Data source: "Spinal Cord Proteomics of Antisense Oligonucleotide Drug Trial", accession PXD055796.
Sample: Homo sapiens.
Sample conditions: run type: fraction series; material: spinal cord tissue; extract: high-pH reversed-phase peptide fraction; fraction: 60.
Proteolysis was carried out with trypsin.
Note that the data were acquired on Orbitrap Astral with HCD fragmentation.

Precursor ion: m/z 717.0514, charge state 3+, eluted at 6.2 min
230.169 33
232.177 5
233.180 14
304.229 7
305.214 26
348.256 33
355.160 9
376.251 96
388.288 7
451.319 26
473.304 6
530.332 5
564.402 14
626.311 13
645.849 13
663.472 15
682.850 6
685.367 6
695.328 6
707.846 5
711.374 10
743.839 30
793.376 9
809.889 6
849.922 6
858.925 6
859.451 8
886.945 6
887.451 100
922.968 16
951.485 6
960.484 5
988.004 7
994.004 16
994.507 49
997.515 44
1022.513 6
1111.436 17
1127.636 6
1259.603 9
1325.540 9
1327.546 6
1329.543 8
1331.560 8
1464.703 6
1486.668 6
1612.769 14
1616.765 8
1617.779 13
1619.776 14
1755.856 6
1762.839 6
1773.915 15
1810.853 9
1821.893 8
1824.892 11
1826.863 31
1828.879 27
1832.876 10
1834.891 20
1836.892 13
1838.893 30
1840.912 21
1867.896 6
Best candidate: (+304.21)-APGAEEYAQQDVLK(+304.21) with a sodium ion in place of a proton (+21.982 Da) (unlocalised) [strong, 90%]
Source protein: 2',3'-cyclic-nucleotide 3'-phosphodiesterase (CNP, P09543) | Species: Homo sapiens | Neutral mass: 2148.132 Da
Identified fragments:
887.451: y13^2+
376.251: b1
348.256: a1
451.319: y1
305.214: tag ion
663.472: y3
1773.915: y13
564.402: y2
645.849: y8^2+
711.374: p-NH3^3+
355.160: int PGAE
859.451: b6
1127.636: y7
1486.668: b11
1022.513: b7
473.304: b2
530.332: b3